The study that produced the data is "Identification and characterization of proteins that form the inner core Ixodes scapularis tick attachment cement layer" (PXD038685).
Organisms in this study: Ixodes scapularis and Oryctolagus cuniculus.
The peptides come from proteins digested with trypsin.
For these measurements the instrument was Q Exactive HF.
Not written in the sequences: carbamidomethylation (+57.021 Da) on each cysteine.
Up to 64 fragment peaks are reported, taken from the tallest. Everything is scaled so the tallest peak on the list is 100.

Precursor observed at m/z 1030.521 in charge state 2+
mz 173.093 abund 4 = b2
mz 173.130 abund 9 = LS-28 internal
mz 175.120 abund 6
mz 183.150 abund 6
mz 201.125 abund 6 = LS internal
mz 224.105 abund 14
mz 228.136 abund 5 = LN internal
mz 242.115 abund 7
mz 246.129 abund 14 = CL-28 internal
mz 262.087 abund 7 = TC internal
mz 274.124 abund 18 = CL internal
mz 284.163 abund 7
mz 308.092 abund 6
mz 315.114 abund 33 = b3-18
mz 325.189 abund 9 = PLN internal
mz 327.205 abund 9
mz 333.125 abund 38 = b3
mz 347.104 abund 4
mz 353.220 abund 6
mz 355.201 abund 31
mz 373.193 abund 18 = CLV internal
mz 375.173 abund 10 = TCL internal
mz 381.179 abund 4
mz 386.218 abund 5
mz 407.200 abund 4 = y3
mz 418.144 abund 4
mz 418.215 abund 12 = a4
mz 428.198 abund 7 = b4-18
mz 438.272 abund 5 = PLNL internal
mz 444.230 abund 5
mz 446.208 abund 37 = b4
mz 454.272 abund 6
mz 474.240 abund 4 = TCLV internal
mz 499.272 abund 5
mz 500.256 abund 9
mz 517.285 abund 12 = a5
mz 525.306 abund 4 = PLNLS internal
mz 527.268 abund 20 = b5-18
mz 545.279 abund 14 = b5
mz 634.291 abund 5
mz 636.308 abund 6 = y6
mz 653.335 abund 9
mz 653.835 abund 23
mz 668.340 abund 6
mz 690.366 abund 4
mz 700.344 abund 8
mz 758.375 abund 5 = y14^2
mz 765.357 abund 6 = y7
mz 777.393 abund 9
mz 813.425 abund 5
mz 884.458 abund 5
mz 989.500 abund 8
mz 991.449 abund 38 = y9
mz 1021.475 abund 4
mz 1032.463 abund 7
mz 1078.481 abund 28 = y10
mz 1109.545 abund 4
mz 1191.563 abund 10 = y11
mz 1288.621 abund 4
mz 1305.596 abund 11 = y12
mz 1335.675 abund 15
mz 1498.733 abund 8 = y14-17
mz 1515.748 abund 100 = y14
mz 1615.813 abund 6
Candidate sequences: {"ATCLVPLNLSPEESAAMEK": "90%"}
Modified residues: only the fixed ones
Molecular formula: C87H146N22O31S2
Monoisotopic mass: 2058.9966 Da
Matched intensity: 66%
Bonds covered: 11 of 18
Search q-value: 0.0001
Protein's organism: Ixodes scapularis
Precursor neutral mass: 2059.027 Da
Residues the ladder does not order: A1-T2, P6-L7, P11-E12, S14-A16, M17-K19